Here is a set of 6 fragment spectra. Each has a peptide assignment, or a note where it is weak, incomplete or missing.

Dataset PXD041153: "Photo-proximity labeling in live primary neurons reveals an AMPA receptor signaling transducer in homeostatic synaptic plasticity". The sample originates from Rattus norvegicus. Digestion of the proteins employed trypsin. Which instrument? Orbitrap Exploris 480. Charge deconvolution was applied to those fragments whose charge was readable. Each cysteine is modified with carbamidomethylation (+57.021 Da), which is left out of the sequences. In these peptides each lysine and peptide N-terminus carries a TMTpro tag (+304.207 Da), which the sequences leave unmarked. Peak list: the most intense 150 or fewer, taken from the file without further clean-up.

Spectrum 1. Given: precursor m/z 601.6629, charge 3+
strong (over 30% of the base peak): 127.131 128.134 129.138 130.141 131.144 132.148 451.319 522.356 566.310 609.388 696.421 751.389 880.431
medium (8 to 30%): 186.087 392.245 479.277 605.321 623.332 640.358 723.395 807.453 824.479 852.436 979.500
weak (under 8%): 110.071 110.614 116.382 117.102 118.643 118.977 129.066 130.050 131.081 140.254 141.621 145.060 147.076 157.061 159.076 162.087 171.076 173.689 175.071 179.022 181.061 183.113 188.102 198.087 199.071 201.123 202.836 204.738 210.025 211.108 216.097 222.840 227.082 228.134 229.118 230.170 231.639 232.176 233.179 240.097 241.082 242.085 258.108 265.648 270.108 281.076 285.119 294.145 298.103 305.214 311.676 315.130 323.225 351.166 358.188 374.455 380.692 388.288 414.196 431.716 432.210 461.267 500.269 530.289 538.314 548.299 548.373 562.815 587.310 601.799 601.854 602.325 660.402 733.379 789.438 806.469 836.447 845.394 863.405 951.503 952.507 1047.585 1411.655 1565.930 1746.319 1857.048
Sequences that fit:
1. SSSGQEVQSSAK [0.99]
PTMs: only the fixed ones
Calculated mass: 1801.9667 Da
Explained intensity: 88%
Backbone bonds with an ion: 11 of 11
Protein: Keratin, type I cytoskeletal 9 (KRT9, P35527)
Taxon: Homo sapiens
Ions assigned:
  880.43 b6
  127.13 reporter
  751.39 b5
  131.14 reporter
  128.13 reporter
  132.15 reporter
  696.42 y4
  451.32 y1
  130.14 reporter
  566.31 b3
  129.14 reporter
  522.36 y2
  609.39 y3
  623.33 b4
  979.50 b7
  605.32 b4-H2O
  824.48 y5
  852.44 a6
  723.40 a5
  807.45 y5-NH3
  186.09 internal GQ
  479.28 b2
  392.25 b1
  806.47 y5-H2O
  305.21 tag ion
  548.30 b3-H2O
  228.13 internal VQ
  198.09 internal QS-H2O
  211.11 internal EV-H2O
  461.27 b2-H2O
  147.08 internal SS-CO
  201.12 internal EV-CO
  258.11 internal QE
  733.38 b5-H2O
  863.41 b6-NH3
  952.51 a7+i
  315.13 internal GQE
  216.10 internal QS
  159.08 internal SA
  175.07 internal SS
  951.50 a7
  538.31 a3
  131.08 internal SA-CO
  157.06 internal SS-H2O
  229.12 internal EV
  188.10 internal QS-CO
  145.06 internal SG
  414.20 internal GQEV
  240.10 internal QE-H2O

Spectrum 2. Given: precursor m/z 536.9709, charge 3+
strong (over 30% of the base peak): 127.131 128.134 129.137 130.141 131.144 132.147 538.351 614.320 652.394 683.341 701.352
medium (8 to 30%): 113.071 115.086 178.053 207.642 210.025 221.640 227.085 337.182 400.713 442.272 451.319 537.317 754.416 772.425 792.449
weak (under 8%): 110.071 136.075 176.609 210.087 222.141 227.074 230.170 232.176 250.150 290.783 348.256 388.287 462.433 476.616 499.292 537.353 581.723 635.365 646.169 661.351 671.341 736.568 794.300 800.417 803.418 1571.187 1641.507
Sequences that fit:
1. HGDSVRN[Deamidated]SK [0.75]
2. HGDSVRNSK with an M+1 precursor [0.10]
The extra dalton could be deamidation or an isotope peak.
Protein: Keratin, type II cytoskeletal 1 (KRT1, P04264)
Taxon: Homo sapiens
Ions assigned for the first candidate:
  132.15 reporter
  127.13 reporter
  131.14 reporter
  701.35 b4
  130.14 reporter
  614.32 b3
  128.13 reporter
  683.34 b4-H2O
  129.14 reporter
  772.43 a5
  451.32 y1
  442.27 b1
  221.64 b1²⁺
  400.71 b5²⁺
  792.45 y4-NH3
  110.07 imm. H
  635.37 y3-H2O
  800.42 b5
  222.14 b1²⁺+i
  499.29 b2
  250.15 b2²⁺

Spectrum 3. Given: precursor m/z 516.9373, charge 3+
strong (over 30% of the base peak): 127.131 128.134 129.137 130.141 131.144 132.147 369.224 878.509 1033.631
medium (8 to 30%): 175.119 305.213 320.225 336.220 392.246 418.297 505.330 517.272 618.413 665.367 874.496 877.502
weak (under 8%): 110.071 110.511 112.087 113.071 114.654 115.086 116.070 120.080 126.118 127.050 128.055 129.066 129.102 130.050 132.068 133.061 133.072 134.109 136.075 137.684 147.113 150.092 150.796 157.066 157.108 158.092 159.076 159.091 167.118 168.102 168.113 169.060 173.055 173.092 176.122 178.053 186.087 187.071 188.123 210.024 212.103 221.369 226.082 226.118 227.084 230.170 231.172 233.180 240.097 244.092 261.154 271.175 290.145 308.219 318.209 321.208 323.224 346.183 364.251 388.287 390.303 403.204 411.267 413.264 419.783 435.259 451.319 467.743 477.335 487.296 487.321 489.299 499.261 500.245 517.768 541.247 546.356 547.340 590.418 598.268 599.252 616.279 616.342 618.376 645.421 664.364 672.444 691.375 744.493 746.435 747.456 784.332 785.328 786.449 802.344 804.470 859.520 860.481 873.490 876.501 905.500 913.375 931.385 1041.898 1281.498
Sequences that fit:
1. SLLEGEGS[Dehydrated]SGGGGR [0.45]
2. SLLEGEGSS[Dehydrated]GGGGR [0.45]
Same sequence; the site is what is uncertain.
Protein: Keratin, type I cytoskeletal 10 (KRT10, P13645)
Taxon: Homo sapiens
Ions assigned for the first candidate:
  128.13 reporter
  129.14 reporter
  127.13 reporter
  131.14 reporter
  130.14 reporter
  132.15 reporter
  175.12 y1
  505.33 b2
  618.41 b3
  392.25 b1
  305.21 tag ion
  802.34 y10
  541.25 y7-H2O
  158.09 y1-NH3
  616.28 y8
  403.20 y5
  804.47 b5
  598.27 y8-H2O
  112.09 imm. R-NH3
  477.34 a2
  747.46 b4
  346.18 y4
  364.25 a1
  590.42 a3
  784.33 y10-H2O
  913.38 y11-H2O
  126.12 reporter
  487.32 b2-H2O
  176.12 y1+i
  244.09 internal GEG
  931.39 y11
  599.25 y8-NH3
  226.08 internal GEG-H2O
  157.11 y1-H2O

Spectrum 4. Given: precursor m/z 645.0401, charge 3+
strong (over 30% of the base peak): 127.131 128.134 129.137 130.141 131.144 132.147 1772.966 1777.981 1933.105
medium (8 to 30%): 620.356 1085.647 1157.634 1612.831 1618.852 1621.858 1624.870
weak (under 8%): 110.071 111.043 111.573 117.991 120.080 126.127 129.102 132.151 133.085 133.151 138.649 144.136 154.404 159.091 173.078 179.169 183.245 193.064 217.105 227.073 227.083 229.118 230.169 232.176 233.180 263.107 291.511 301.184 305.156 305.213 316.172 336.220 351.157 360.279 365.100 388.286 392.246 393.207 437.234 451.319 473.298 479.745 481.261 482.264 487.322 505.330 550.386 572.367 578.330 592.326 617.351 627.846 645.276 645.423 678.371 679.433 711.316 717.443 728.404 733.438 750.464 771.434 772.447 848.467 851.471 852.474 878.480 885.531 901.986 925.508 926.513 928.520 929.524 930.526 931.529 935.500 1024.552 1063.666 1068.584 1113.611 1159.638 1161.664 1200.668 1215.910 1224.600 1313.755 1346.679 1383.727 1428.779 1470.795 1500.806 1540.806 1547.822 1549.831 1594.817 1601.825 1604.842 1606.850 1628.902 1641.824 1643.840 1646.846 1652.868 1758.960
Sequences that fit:
1. SLDLDSIIAEVK + a sodium ion in place of a proton (+21.982 Da) (site open) [0.40]
Ions assigned:
  127.13 reporter
  132.15 reporter
  131.14 reporter
  128.13 reporter
  130.14 reporter
  1933.11 precursor
  129.14 reporter
  1085.65 y7
  620.36 b3
  451.32 y1
  848.47 b5
  1313.76 y9
  1383.73 b10
  550.39 y2
  305.21 tag ion
  392.25 b1
  935.50 b6
  1200.67 y8
  885.53 y5
  772.45 y4
  733.44 b4
  1428.78 y10
  132.15 reporter
  505.33 b2
  771.43 y11²⁺
  133.15 reporter
  1161.66 b8
  126.13 reporter
  592.33 y8-NH3²⁺
  487.32 b2-H2O

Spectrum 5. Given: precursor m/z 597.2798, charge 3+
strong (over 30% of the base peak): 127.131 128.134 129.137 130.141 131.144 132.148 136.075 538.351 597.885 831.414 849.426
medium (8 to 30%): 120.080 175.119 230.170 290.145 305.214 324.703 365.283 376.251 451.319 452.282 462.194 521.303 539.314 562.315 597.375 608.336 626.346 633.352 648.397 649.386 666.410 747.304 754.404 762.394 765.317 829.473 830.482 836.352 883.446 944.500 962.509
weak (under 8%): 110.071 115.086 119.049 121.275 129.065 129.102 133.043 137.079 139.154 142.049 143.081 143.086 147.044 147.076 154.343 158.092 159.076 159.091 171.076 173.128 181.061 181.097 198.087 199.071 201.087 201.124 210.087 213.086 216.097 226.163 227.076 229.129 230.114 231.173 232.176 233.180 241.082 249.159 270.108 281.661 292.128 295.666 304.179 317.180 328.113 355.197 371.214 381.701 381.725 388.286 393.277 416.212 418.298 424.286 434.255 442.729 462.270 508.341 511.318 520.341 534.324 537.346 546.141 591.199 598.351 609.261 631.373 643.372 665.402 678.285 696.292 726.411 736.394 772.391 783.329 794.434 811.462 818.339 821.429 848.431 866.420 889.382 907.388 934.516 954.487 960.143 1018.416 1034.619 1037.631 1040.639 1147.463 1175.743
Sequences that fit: unassigned

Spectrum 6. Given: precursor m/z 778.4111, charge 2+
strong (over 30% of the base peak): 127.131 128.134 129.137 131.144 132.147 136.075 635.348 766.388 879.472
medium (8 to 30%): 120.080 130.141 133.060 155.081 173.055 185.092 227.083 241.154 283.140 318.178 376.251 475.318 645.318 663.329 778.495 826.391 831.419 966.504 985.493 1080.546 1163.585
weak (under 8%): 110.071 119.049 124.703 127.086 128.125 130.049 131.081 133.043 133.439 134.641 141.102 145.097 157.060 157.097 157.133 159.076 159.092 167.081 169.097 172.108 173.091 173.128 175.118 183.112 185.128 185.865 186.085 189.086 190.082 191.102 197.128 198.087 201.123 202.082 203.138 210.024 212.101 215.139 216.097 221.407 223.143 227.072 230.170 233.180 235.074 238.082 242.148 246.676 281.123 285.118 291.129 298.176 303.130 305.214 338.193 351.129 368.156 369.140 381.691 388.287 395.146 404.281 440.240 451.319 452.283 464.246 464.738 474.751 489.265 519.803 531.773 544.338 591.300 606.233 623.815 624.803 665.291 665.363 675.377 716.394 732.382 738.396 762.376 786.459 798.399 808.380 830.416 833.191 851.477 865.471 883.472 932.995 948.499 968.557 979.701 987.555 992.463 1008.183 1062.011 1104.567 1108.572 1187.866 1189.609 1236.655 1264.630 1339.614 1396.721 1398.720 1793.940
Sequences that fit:
1. AVCMLSNTTAIA [0.99]
PTMs: only the fixed ones
Calculated mass: 1554.8070 Da
Explained intensity: 53%
Backbone bonds with an ion: 8 of 11
Ions assigned:
  766.39 b4
  129.14 reporter
  128.13 reporter
  127.13 reporter
  879.47 b5
  635.35 b3
  132.15 reporter
  131.14 reporter
  130.14 reporter
  966.50 b6
  475.32 b2
  376.25 b1
  1080.55 b7
  1163.59 b8-H2O
  948.50 b6-H2O
  305.21 tag ion
  738.40 a4
  851.48 a5
  285.12 internal SNT-H2O
  133.04 imm. C(cam)
  1264.63 b9-H2O
  185.13 y2-H2O
  203.14 y2
  303.13 internal SNT
  128.13 reporter